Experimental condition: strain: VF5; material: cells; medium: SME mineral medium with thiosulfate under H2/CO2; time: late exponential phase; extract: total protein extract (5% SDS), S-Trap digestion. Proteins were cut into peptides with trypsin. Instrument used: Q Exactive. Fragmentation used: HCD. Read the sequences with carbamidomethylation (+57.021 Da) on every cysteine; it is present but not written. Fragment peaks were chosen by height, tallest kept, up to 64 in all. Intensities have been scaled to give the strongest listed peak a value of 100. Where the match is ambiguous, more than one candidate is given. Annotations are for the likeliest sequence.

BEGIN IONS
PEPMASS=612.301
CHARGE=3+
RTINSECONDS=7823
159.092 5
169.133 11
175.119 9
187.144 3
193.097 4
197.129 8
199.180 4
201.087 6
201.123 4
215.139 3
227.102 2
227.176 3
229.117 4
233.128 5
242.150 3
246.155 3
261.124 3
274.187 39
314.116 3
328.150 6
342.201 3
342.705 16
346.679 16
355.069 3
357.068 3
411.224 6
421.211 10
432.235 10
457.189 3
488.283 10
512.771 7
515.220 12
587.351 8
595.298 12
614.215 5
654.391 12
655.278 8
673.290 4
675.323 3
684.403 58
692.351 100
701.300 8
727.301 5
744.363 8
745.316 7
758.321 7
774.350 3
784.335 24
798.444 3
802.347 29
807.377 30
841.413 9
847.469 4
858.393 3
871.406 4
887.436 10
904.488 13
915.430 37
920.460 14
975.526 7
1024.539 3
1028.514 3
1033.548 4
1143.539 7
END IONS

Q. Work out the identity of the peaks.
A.
y1	175.119
y2	246.155
y3	432.235
y4	595.298
y5	692.351
y5 2+	346.679
y6	807.377
y7	920.460
y8	1033.548
b4	515.220
b5	701.300
b6	802.347
b7	915.430
b8	1028.514
b9	1143.539
y5-NH3	675.323
b6-H2O	784.335
a6	774.350
a7	887.436
int TL-CO	187.144
int TL-H2O	197.129
int LI-CO	199.180
int ID-CO	201.123
int TL	215.139
int LI	227.176
int ID	229.117
int PY-CO	233.128
int PY	261.124
int LID	342.201
immonium W	159.092

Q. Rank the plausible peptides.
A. NREDWTLIDPYWAR
Conf.: very high

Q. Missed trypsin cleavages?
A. Cleavage did not occur after R2; the total is 1.

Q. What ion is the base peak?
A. The signal at m/z 692.351 corresponds to y5, namely the last 5 residues (PYWAR), charge 1+.

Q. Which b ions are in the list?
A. b4, b5, b6, b7, b8 and b9.

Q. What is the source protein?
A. Ribonucleoside-diphosphate reductase subunit alpha (nrdA, O66503), residues 359 to 372.